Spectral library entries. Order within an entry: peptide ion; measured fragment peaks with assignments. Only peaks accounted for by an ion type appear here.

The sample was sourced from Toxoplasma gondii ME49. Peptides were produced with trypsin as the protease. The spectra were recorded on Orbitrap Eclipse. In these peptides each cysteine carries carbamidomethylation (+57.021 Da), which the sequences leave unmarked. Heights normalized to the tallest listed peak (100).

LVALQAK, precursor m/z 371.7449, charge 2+
[629.402, 6] <y6>
[530.330, 32] <y5>
[513.305, 1] <y5-NH3>
[459.293, 10] <y4>
[442.267, 1] <y4-NH3>
[384.225, 6] <internal-ALQA>
[346.209, 10] <y3>
[329.182, 17] <y3-NH3>
[328.199, 14] <y3-H2O>
[313.187, 15] <internal-ALQ>
[284.197, 3] <b3>
[242.150, 7] <internal-LQ>
[218.150, 15] <y2>
[213.160, 9] <b2>
[201.124, 1] <y2-NH3>
[200.138, 2] <y2-H2O>
[200.103, 5] <internal-QA>
[185.165, 45] <a2>
[185.128, 10] <internal-AL>
[172.108, 2] <internal-QA-CO>
[171.113, 3] <internal-VA>
[157.133, 8] <internal-AL-CO>
[147.113, 7] <y1>
[143.118, 3] <internal-VA-CO>
[130.086, 5] <y1-NH3>
[129.102, 11] <y1-H2O>
[101.071, 19] <imm Q>
[86.096, 100] <imm L/I>
[84.080, 8] <imm K-NH3>
[84.044, 9] <imm Q-NH3>
[72.081, 26] <imm V>
Match probability: 0.99

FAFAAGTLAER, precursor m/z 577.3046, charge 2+
[1006.532, 15] <y10>
[935.495, 64] <y9>
[788.426, 84] <y8>
[717.389, 100] <y7>
[699.377, 6] <y7-H2O>
[646.352, 67] <y6>
[589.333, 9] <y5>
[488.282, 8] <y4>
[437.216, 6] <b4>
[409.221, 4] <a4>
[375.197, 5] <y3>
[366.181, 21] <b3>
[361.187, 5] <internal-AFAA>
[290.150, 12] <internal-AFA>
[219.112, 53] <b2>
[201.086, 3] <internal-AE>
[191.117, 46] <a2>
[175.118, 13] <y1>
[173.092, 3] <internal-AE-CO>
[120.080, 81] <imm F>
[86.096, 13] <imm L/I>
Match probability: 0.99

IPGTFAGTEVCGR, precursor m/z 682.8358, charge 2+
[1251.584, 27] <y12>
[1154.526, 79] <y11>
[1136.526, 7] <y11-H2O>
[1097.506, 33] <y10>
[996.457, 64] <y9>
[849.389, 91] <y8>
[778.352, 100] <y7>
[721.330, 16] <y6>
[626.294, 83] <y12^2>
[620.282, 11] <y5>
[617.287, 38] <y12-H2O^2>
[540.252, 5] <y10-H2O^2>
[491.242, 9] <y4>
[474.235, 13] <internal-PGTFA>
[403.197, 9] <internal-PGTF>
[392.172, 10] <y3>
[256.129, 27] <internal-PGT>
[238.118, 11] <internal-PGT-H2O>
[211.144, 5] <b2>
[183.148, 10] <a2>
[175.119, 13] <y1>
[155.081, 16] <internal-PG>
[129.065, 5] <internal-AG>
[120.081, 8] <imm F>
Match probability: 0.99

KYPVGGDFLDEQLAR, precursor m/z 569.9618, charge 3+
[1092.534, 8] <b10>
[864.426, 34] <b8>
[844.452, 19] <y7>
[836.427, 9] <a8>
[731.370, 100] <y6>
[717.359, 37] <b7>
[714.346, 6] <y6-NH3>
[616.343, 32] <y5>
[598.334, 6] <y5-H2O>
[573.268, 10] <internal-PVGGDF>
[487.300, 25] <y4>
[426.200, 16] <internal-PVGGD>
[359.241, 15] <y3>
[292.165, 5] <b2>
[246.157, 11] <y2>
[197.128, 8] <internal-PV>
[175.119, 15] <y1>
[169.134, 7] <internal-PV-CO>
[136.076, 8] <imm Y>
[120.080, 36] <imm F>
Match probability: 0.99

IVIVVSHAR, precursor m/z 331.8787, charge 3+
[668.384, 7] <y6>
[569.316, 10] <y5>
[470.248, 8] <y4>
[383.217, 1] <y3>
[366.188, 2] <y3-NH3>
[261.160, 5] <y7^3>
[246.156, 3] <y2>
[235.628, 2] <y4^2>
[229.130, 6] <y2-NH3>
[213.161, 5] <b2>
[185.165, 20] <a2>
[175.119, 43] <y1>
[158.093, 15] <y1-NH3>
[112.087, 4] <imm R-NH3>
[110.071, 6] <imm H>
[86.096, 100] <imm L/I>
Match probability: 0.99